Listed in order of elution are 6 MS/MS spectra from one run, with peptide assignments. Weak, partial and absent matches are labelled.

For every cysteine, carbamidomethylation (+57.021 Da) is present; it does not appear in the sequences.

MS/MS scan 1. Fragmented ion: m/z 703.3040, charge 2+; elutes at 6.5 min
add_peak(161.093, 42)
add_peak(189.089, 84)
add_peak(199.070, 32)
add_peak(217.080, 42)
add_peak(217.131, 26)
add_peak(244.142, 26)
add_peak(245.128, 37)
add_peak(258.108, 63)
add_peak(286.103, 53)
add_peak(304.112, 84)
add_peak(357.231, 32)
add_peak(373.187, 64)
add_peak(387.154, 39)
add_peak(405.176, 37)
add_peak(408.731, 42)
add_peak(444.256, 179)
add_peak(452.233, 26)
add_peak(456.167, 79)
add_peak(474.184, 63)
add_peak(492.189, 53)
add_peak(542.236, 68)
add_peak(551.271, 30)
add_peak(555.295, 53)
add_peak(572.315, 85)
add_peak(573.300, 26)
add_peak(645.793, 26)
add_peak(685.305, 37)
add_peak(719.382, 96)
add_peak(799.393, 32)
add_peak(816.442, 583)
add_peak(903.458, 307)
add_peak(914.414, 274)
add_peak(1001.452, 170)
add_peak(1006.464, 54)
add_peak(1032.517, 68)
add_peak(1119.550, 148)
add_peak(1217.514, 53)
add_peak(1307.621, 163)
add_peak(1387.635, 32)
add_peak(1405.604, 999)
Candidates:
* TSSESPFQSIS(ph)R | 0.90
* TSSESPFQS(ph)ISR | 0.10
Localization is not certain.
Precursor mass error: +0.9 ppm; Intensity explained: 84%; Cleavages seen: 4 of 11; Observed mass: 1404.593 Da; Order taken from the database: T1-S2, S3-E4, P6-Q8, S9-R12
Peak identities under the best match:
precursor	1405.604
y7-H3PO4	816.442
y8-H3PO4	903.458
y7	914.414
y4-H3PO4	444.256
y8	1001.452
y10-H3PO4	1119.550
y6-H3PO4	719.382
y5-H3PO4	572.315
SSE internal	304.112
b2	189.089
y4	542.236
y9-H3PO4	1032.517
PFQ internal	373.187
b3-H2O	258.108
b5-H2O	474.184
SSE-H2O internal	286.103
b5	492.189
y10	1217.514
a2	161.093
b4-H2O	387.154
PF internal	245.128
y3-H3PO4	357.231
y2-H3PO4	244.142
y8-H3PO4++	452.233

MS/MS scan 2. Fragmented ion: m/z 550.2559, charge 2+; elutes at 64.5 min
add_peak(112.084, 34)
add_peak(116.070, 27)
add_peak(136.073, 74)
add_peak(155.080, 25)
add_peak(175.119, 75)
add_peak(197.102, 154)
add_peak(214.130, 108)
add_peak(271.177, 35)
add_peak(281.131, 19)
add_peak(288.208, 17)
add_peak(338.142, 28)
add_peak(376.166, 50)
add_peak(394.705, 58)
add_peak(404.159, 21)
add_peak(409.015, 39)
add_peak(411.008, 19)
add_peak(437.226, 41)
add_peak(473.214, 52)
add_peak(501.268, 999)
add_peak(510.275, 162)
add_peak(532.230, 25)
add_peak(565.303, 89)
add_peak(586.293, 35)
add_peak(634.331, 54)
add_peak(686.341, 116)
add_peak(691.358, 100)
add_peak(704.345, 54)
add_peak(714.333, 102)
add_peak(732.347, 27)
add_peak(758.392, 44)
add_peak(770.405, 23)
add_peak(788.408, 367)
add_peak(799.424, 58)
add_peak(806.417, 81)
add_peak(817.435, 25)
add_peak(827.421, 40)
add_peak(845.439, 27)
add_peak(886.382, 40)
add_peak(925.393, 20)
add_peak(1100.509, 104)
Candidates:
* GRPGS(ph)GGYIR | 0.99
Precursor mass error: +0.1 ppm; Intensity explained: 69%; Cleavages seen: 3 of 9; Observed mass: 1098.497 Da; Order taken from the database: G1-R2, P3-S5, G6-I9
Peak identities:
precursor-H3PO4++	501.268
y8-H3PO4	788.408
b2-NH3	197.102
b2	214.130
b8-H3PO4	714.333
y7-H3PO4	691.358
y5	565.303
y1	175.119
Y immonium	136.073
y8-H3PO4++	394.705
y6-H3PO4	634.331
b5-H3PO4	437.226
b9-H3PO4	827.421
y8	886.382
y2-NH3	271.177
PG internal	155.080
b9	925.393

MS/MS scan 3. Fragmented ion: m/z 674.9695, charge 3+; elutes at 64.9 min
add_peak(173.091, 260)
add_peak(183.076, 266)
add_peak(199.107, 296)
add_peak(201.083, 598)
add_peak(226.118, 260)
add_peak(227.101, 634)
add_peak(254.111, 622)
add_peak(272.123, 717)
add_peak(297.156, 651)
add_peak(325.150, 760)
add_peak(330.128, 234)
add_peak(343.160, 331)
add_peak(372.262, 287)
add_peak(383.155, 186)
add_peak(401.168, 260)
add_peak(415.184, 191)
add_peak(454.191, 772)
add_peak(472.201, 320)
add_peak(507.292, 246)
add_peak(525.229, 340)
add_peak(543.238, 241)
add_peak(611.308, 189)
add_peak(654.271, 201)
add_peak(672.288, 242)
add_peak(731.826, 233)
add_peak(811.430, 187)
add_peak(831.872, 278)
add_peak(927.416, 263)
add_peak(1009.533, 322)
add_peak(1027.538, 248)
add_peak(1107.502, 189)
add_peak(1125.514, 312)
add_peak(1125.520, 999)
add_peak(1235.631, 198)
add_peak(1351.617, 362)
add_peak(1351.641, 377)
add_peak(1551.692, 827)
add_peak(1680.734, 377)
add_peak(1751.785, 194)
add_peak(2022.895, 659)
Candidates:
* EAAAEAEPEPTTDATS(ph)PKK | 0.75
* EAAAEAEPEPTTDAT(ph)SPKK | 0.10
* EAAAEAEPEPTT(ph)DATSPKK | 0.10
Localization is not certain.
Observed mass: 2021.887 Da
Peak identities under the best match:
y10	1125.520
y14	1551.692
b5-H2O	454.191
b4-H2O	325.150
b3	272.123
precursor	2022.895
EP internal	227.101
b3-H2O	254.111
b2	201.083
y15	1680.734
y12	1351.617
b6-H2O	525.229
b4	343.160
b5	472.201
PT internal	199.107
y3	372.262
y15-H2O++	831.872
b2-H2O	183.076
y8	927.416
AEAE internal	401.168
a2	173.091
y10-H3PO4	1027.538
b7	672.288
b6	543.238
EAE internal	330.128
y13-H2O++	731.826
b7-H2O	654.271
y16	1751.785
PTTD internal	415.184
y10-H2O	1107.502

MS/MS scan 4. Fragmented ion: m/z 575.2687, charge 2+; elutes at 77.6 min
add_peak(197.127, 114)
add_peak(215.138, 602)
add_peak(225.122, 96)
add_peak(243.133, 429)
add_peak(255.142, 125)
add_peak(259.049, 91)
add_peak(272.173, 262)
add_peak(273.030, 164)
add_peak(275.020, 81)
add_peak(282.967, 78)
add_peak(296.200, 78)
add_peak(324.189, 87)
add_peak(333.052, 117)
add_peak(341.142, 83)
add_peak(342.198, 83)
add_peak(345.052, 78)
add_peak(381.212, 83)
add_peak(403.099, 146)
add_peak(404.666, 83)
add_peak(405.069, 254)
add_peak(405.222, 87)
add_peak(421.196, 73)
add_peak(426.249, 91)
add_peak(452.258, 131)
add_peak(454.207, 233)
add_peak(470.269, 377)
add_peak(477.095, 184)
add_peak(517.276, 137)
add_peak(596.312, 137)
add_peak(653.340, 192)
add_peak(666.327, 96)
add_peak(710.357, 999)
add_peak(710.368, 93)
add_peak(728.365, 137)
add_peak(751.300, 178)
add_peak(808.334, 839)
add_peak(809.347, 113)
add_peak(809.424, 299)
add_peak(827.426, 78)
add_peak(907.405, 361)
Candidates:
* ELVGGGS(ph)PTPR | 0.98
Precursor mass error: +0.1 ppm; Intensity explained: 71%; Cleavages seen: 5 of 10; Observed mass: 1148.523 Da; Order taken from the database: E1-L2, G5-S7, P8-T9, P10-R11
Peak identities:
y8-H3PO4	710.357
y8	808.334
a2	215.138
b2	243.133
y4	470.269
y9	907.405
y9-H3PO4	809.424
y2	272.173
y9++	454.207
y7-H3PO4	653.340
y7	751.300
y6-H3PO4	596.312
y4-H2O	452.258
y2-NH3	255.142
b2-H2O	225.122
b3-H2O	324.189
y9-H3PO4++	405.222
b3	342.198
b4-H2O	381.212
y8++	404.666

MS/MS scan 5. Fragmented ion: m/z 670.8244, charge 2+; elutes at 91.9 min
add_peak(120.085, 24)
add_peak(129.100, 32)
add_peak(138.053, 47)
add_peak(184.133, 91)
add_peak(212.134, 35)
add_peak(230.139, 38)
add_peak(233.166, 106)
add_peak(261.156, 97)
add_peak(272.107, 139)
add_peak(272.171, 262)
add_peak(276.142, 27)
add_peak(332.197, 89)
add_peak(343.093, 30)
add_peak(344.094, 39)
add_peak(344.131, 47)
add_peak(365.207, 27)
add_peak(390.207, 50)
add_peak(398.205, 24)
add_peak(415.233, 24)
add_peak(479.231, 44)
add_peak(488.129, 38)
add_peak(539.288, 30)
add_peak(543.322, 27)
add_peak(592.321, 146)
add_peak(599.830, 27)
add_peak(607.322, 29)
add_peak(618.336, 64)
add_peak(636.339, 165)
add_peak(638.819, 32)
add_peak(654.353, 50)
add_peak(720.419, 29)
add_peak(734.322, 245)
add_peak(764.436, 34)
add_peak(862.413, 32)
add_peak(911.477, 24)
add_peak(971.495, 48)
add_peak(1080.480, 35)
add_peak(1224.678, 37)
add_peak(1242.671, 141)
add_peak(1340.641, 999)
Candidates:
* FLAM(ox)KPPTS(ph)PR | 0.95
Precursor mass error: -1.3 ppm; Intensity explained: 66%; Cleavages seen: 5 of 10; Observed mass: 1339.634 Da; Order taken from the database: F1-L2, P6-S9, P10-R11
Peak identities:
precursor	1340.641
y2	272.171
y6	734.322
y6-H3PO4	636.339
a2	233.166
b2	261.156
b3	332.197
b9-H3PO4	971.495
b4	479.231
y9	1080.480
y7-H3PO4	764.436
precursor-CH4SO++	638.819
y7	862.413
y5-H3PO4	539.288
b5	607.322
b4-CH4SO	415.233
y8-H3PO4	911.477

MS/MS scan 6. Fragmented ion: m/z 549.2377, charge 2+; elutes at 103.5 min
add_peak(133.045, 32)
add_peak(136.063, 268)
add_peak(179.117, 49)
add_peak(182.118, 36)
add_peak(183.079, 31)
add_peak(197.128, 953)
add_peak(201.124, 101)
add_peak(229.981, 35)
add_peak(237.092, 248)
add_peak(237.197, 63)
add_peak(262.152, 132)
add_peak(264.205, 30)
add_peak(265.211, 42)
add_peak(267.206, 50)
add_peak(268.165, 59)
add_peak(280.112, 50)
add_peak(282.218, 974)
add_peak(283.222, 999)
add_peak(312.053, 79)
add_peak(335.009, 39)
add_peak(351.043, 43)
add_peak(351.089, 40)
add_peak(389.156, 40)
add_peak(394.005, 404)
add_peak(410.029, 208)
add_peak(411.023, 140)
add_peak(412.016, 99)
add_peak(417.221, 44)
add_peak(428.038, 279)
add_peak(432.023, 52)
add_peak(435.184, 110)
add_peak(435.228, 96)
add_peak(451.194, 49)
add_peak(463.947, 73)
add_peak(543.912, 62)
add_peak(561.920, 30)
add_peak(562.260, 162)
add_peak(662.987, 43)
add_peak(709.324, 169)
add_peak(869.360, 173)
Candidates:
* DICFGQDSR | 0.90
Precursor mass error: +0.1 ppm; Intensity explained: 13%; Cleavages seen: 4 of 8; Observed mass: 1096.461 Da; Order taken from the database: D1-I2, G5-D7, S8-R9
Peak identities:
y7	869.360
y6	709.324
y5	562.260
y2	262.152
y7++	435.184
a2	201.124
C(cam) immonium	133.045

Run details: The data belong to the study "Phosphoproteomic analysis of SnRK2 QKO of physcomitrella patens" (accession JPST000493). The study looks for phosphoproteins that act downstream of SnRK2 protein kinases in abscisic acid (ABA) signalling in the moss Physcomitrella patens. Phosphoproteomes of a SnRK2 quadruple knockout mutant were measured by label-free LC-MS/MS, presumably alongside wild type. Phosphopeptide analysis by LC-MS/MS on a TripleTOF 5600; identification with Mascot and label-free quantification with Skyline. Experimental condition: organism: Physcomitrella patens. Peptides were produced with trypsin as the protease. Spectrometer: TripleTOF 5600.